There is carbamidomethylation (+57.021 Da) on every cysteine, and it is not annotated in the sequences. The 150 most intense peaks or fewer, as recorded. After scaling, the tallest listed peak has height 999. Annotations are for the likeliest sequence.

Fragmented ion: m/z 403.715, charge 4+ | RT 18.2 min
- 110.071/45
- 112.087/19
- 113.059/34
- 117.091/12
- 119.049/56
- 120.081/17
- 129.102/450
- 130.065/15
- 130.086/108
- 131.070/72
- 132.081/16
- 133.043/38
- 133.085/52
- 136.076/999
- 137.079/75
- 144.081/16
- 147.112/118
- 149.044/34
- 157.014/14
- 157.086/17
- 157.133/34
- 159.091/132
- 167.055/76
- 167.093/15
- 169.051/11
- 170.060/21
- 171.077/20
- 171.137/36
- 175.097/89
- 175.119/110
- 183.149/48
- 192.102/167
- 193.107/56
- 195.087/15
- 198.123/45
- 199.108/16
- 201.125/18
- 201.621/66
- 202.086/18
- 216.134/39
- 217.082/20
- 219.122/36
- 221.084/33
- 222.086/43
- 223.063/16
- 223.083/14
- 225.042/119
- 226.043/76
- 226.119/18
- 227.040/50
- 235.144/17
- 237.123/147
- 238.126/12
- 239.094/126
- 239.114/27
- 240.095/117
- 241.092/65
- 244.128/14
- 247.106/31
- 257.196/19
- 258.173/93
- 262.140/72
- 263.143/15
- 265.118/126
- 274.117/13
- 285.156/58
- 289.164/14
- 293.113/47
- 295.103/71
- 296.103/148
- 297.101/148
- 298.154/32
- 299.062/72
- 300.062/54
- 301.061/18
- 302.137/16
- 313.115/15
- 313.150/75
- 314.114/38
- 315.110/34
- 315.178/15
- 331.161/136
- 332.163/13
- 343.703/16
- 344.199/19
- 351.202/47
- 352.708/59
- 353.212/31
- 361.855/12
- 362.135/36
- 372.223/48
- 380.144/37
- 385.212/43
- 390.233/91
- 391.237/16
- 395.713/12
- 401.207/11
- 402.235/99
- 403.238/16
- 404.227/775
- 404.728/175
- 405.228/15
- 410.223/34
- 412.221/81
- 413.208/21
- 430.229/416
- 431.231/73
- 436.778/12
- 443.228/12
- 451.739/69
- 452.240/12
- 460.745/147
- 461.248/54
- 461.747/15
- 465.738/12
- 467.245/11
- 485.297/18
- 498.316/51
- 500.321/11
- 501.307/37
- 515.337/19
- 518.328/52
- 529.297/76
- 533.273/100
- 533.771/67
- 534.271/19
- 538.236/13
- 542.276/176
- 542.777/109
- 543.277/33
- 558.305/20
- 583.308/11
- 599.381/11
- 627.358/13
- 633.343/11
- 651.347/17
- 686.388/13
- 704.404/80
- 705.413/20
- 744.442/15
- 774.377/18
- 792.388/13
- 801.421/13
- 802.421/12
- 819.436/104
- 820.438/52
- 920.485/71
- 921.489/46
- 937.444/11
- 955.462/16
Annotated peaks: y1 (147.112); y2 (262.140); y3 (390.233); y4 (518.328); y5 (704.404); y5^2+ (352.708); y6 (819.436); y6^2+ (410.223); y7 (920.485); y7^2+ (460.745); y8^2+ (542.276); y8^3+ (361.855); b2 (216.134); b3 (331.161); b4 (430.229); b5 (529.297); y1-18 (129.102); y1-17 (130.086); y2-18 (244.128); y3-18 (372.223); y4-18 (500.321); y4-17 (501.307); y5-18^2+ (343.703); y6-18 (801.421); y7-18^2+ (451.739); y8-18^2+ (533.273); b2-18 (198.123); b2-17 (199.108); b3-18 (313.150); b4-18 (412.221); a4 (402.235); TD internal (217.082); YT-28 internal (237.123); YT-18 internal (247.106); KK internal (257.196); YT internal (265.118); SDV internal (302.137); YTD-18 internal (362.135); YTD internal (380.144); DWKK internal (558.305); Y immonium (136.076); W immonium (159.091); Y immonium iso1 (137.079); YT-28 internal iso1 (238.126); y2 iso1 (263.143); b3 iso1 (332.163); y5^2+ iso1 (353.212); y3 iso1 (391.237); a4 iso1 (403.238); b4 iso1 (431.231); y7-18^2+ iso1 (452.240); y7^2+ iso1 (461.248); y7^2+ iso2 (461.747); y8-18^2+ iso1 (533.771); y8-18^2+ iso2 (534.271); y8^2+ iso1 (542.777); y8^2+ iso2 (543.277); y5 iso1 (705.413); y6-18 iso1 (802.421); y6 iso1 (820.438); y7 iso1 (921.489)
Sequence: KSDVVYTDWKKDK - firm, 99%
Intensity explained: 54%; Bonds covered: 11 of 12; From protein: Alpha-1-acid glycoprotein 1 (ORM1, P02763); Location: 170-182; Taxon: Homo sapiens; Order not shown by the fragments: K1-S2

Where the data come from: The sample derives from Homo sapiens. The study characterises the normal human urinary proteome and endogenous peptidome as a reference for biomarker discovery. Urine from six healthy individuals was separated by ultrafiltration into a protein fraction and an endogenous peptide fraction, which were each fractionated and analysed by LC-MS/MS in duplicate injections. The method of fragmentation was HCD.